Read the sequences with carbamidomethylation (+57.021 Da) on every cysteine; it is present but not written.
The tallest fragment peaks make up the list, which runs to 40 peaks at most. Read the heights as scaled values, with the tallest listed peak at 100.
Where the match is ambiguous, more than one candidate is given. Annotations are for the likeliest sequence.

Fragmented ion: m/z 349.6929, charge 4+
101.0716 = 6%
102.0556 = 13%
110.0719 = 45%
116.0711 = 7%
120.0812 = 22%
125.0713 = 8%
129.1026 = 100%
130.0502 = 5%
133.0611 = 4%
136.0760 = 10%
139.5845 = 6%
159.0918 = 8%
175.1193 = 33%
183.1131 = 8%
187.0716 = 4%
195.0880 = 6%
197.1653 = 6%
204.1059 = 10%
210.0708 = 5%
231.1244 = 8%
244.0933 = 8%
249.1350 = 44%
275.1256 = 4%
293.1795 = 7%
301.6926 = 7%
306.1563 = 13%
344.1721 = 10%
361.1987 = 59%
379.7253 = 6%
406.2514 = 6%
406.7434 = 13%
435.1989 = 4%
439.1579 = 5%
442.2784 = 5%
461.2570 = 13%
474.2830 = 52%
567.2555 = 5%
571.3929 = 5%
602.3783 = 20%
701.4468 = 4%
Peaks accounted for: 101.07 Imm-Q; 102.06 Imm-E; 110.07 Imm-H; 125.07 b2-17^2+; 159.09 Imm-W; 175.12 y1; 187.07 GE internal; 195.09 HG internal; 244.09 DQ internal; 249.14 b2-17; 275.13 b5-18^2+; 293.18 y4-17^2+; 301.69 y4^2+; 306.16 b3-17; 344.17 y2-17; 361.20 y2; 406.74 y6-17^2+; 435.20 b4-17; 439.16 HGED internal; 474.28 y3; 567.26 b5; 602.38 y4; 701.45 y5
Shortlist:
- KHGEDQVKIWR (99%)
Modified residues: none
Cleavages seen: 6 of 10
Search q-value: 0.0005
Neutral mass: 1394.742 Da
Cleavage: one end was not made by the enzyme

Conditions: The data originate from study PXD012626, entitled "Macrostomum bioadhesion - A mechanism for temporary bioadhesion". Organism(s): Macrostomum lignano. Sample conditions: strain: DV1; material: tail tissue; extract: deglycosylated. Digestion of the proteins employed Lys-N. Run on Q Exactive, fragmented with HCD.